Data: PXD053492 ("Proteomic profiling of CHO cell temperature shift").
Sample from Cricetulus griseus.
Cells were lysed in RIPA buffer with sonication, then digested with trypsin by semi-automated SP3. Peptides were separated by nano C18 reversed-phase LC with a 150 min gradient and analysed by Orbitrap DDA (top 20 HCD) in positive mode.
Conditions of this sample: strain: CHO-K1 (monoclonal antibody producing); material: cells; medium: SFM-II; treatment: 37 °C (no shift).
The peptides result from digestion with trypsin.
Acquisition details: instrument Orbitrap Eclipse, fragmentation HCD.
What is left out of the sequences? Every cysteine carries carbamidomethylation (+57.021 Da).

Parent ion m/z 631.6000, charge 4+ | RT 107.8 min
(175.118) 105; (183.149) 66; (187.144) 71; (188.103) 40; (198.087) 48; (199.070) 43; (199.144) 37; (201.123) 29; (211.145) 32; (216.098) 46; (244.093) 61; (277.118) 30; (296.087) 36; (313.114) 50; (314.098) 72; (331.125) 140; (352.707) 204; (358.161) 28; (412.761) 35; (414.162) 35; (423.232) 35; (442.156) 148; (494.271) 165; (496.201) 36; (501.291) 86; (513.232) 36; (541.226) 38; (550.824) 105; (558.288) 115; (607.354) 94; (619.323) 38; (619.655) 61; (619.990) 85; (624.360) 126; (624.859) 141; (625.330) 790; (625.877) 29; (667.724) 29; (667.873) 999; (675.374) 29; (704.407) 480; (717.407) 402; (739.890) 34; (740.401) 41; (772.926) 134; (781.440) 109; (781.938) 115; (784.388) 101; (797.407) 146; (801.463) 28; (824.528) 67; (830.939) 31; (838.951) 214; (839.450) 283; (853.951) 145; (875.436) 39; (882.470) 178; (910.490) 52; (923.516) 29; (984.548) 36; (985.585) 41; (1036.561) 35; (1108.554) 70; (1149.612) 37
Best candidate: KGSAVDPEPQVKLEDILPLAFTR (99%)
Modifications: none; Chemical formula: C114H187N29O35; Calculated mass: 2522.3744 Da; Precursor mass error: -1.4 ppm; Intensity explained: 26%; From protein: Heterochromatin protein 1-binding protein 3 (Hp1bp3, G3I486); Location: 246-268; Protein's organism: Cricetulus griseus; Order taken from the database: K1-D6, P7-E8, P9-V11, K12-L13, F21-T22
Peak identities:
| m/z | ion |
|---|---|
| 704.407 | y6 |
| 352.707 | y6^2 |
| 494.271 | y4 |
| 797.407 | b15^2 |
| 853.951 | b16^2 |
| 558.288 | b6 |
| 175.118 | y1 |
| 784.388 | b8 |
| 607.354 | y5 |
| 1108.554 | b11 |
| 910.490 | b17^2 |
| 198.087 | int(GSA-H2O) |
| 216.098 | int(GSA) |
| 423.232 | y3 |
| 739.890 | b14^2 |
| 675.374 | b13^2 |
| 358.161 | int(LED) |